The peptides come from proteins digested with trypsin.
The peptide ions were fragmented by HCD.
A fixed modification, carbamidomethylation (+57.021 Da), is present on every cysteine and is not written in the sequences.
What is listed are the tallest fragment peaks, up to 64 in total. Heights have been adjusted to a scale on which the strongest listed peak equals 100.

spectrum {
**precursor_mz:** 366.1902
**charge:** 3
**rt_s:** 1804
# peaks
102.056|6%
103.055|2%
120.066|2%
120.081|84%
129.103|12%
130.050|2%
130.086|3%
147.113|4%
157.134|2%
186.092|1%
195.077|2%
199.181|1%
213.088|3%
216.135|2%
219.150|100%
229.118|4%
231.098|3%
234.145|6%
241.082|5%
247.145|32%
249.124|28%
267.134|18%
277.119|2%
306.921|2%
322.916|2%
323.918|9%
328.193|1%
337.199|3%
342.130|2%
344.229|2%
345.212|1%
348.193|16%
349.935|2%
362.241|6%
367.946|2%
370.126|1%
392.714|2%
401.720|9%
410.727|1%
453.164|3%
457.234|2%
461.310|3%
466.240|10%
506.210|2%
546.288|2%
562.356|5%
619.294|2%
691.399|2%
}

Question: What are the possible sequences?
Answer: FEEETVKSK
Probability: 99%

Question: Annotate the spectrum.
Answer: 102.06 = immonium E, 120.08 = immonium F, 129.10 = y1-H2O, 130.09 = y1-NH3, 147.11 = y1, 213.09 = int ET-H2O, 216.14 = y2-H2O, 231.10 = int ET, 234.15 = y2, 249.12 = a2, 277.12 = b2, 337.20 = y6-H2O++, 344.23 = y3-H2O, 345.21 = y3-NH3, 362.24 = y3, 401.72 = y7-H2O++, 410.73 = y7++, 461.31 = y4, 466.24 = y8-H2O++, 562.36 = y5, 691.40 = y6